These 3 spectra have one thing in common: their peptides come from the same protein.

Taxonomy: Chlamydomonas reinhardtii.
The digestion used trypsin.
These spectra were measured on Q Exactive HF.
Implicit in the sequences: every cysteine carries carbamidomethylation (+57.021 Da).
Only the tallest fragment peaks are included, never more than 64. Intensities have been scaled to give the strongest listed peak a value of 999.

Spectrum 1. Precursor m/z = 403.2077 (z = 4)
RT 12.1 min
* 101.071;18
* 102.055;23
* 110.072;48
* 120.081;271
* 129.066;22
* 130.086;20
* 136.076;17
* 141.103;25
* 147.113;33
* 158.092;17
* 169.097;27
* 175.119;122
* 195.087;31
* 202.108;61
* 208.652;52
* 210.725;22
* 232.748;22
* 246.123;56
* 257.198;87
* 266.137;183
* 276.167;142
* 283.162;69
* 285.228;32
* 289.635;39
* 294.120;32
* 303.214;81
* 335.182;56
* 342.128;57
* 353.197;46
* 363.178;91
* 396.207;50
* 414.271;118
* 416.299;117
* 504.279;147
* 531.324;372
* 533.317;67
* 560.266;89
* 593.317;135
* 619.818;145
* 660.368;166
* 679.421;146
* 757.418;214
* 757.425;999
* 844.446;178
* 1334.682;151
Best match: AGFPAGHQSPEDIKR
Posterior probability: 0.99
Peak annotations:
* 101.071;18 <a(2)>
* 102.055;23 <imm. E>
* 110.072;48 <imm. H>
* 120.081;271 <imm. F>
* 129.066;22 <b(2)>
* 130.086;20 <n/a>
* 136.076;17 <n/a>
* 141.103;25 <n/a>
* 147.113;33 <n/a>
* 158.092;17 <y(1)-17>
* 169.097;27 <n/a>
* 175.119;122 <y(1)>
* 195.087;31 <n/a>
* 202.108;61 <n/a>
* 208.652;52 <y(3)^2+>
* 210.725;22 <n/a>
* 232.748;22 <n/a>
* 246.123;56 <n/a>
* 257.198;87 <n/a>
* 266.137;183 <n/a>
* 276.167;142 <n/a>
* 283.162;69 <n/a>
* 285.228;32 <n/a>
* 289.635;39 <n/a>
* 294.120;32 <n/a>
* 303.214;81 <y(2)>
* 335.182;56 <n/a>
* 342.128;57 <int. PED>
* 353.197;46 <n/a>
* 363.178;91 <int. PAGH>
* 396.207;50 <n/a>
* 414.271;118 <n/a>
* 416.299;117 <y(3)>
* 504.279;147 <n/a>
* 531.324;372 <y(4)>
* 533.317;67 <n/a>
* 560.266;89 <n/a>
* 593.317;135 <n/a>
* 619.818;145 <n/a>
* 660.368;166 <y(5)>
* 679.421;146 <n/a>
* 757.418;214 <y(6)>
* 757.425;999 <n/a>
* 844.446;178 <y(7)>
* 1334.682;151 <y(12)>

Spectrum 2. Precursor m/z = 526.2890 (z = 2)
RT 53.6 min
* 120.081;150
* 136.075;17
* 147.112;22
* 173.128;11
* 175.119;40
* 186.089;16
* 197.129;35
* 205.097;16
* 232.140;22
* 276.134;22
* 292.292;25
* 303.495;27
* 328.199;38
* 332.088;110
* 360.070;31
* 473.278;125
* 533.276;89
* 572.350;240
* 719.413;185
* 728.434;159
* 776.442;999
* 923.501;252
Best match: GAFGFVQLGR
Posterior probability: 0.99
Peak annotations:
* 120.081;150 <imm. F>
* 136.075;17 <n/a>
* 147.112;22 <n/a>
* 173.128;11 <n/a>
* 175.119;40 <y(1)>
* 186.089;16 <n/a>
* 197.129;35 <n/a>
* 205.097;16 <int. FG>
* 232.140;22 <y(2)>
* 276.134;22 <b(3)>
* 292.292;25 <n/a>
* 303.495;27 <n/a>
* 328.199;38 <y(3)-17>
* 332.088;110 <n/a>
* 360.070;31 <n/a>
* 473.278;125 <y(4)>
* 533.276;89 <n/a>
* 572.350;240 <y(5)>
* 719.413;185 <y(6)>
* 728.434;159 <n/a>
* 776.442;999 <y(7)>
* 923.501;252 <y(8)>

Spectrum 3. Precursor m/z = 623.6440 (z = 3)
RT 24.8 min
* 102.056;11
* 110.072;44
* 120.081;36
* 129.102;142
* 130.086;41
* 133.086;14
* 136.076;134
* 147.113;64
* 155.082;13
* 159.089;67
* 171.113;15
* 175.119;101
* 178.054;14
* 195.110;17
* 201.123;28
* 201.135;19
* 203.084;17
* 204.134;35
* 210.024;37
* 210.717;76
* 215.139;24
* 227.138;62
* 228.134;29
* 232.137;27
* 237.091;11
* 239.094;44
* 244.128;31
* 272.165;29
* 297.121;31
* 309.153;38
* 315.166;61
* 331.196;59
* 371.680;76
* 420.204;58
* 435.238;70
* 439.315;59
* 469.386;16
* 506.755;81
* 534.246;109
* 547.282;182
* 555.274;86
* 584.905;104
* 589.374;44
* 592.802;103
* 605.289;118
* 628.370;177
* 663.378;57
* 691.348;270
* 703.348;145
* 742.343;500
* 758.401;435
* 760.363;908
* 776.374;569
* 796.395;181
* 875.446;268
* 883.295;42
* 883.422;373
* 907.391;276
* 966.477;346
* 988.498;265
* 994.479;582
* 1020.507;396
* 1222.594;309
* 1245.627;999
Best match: [Gln->pyro-Glu]-QRYELSPHVEISDQGK
Posterior probability: 0.99
Peak annotations:
* 102.056;11 <imm. E>
* 110.072;44 <imm. H>
* 120.081;36 <n/a>
* 129.102;142 <y(1)-18>
* 130.086;41 <y(1)-17>
* 133.086;14 <n/a>
* 136.076;134 <imm. Y>
* 147.113;64 <y(1)>
* 155.082;13 <n/a>
* 159.089;67 <n/a>
* 171.113;15 <n/a>
* 175.119;101 <n/a>
* 178.054;14 <n/a>
* 195.110;17 <n/a>
* 201.123;28 <int. LS>
* 201.135;19 <n/a>
* 203.084;17 <n/a>
* 204.134;35 <y(2)>
* 210.024;37 <n/a>
* 210.717;76 <n/a>
* 215.139;24 <n/a>
* 227.138;62 <n/a>
* 228.134;29 <n/a>
* 232.137;27 <n/a>
* 237.091;11 <n/a>
* 239.094;44 <n/a>
* 244.128;31 <n/a>
* 272.165;29 <n/a>
* 297.121;31 <n/a>
* 309.153;38 <n/a>
* 315.166;61 <y(3)-17>
* 331.196;59 <n/a>
* 371.680;76 <b(6)-18^2+>
* 420.204;58 <b(7)-18^2+>
* 435.238;70 <n/a>
* 439.315;59 <n/a>
* 469.386;16 <n/a>
* 506.755;81 <y(9)^2+>
* 534.246;109 <y(5)>
* 547.282;182 <b(9)^2+>
* 555.274;86 <y(10)^2+>
* 584.905;104 <n/a>
* 589.374;44 <n/a>
* 592.802;103 <n/a>
* 605.289;118 <n/a>
* 628.370;177 <n/a>
* 663.378;57 <n/a>
* 691.348;270 <n/a>
* 703.348;145 <b(12)-17^2+>
* 742.343;500 <b(6)-18>
* 758.401;435 <n/a>
* 760.363;908 <b(6)>
* 776.374;569 <y(7)>
* 796.395;181 <n/a>
* 875.446;268 <y(8)>
* 883.295;42 <n/a>
* 883.422;373 <n/a>
* 907.391;276 <n/a>
* 966.477;346 <a(8)>
* 988.498;265 <n/a>
* 994.479;582 <b(8)>
* 1020.507;396 <n/a>
* 1222.594;309 <b(10)>
* 1245.627;999 <n/a>

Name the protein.
Protein kinase domain-containing protein (CHLRE_11g481000v5, A0A2K3D8P8).

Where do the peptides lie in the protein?
GAFGFVQLGR (23-32), QRYELSPHVEISDQGK (237-252), AGFPAGHQSPEDIKR (296-310).

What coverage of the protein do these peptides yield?
They account for 41 of the protein's 365 residues (11%).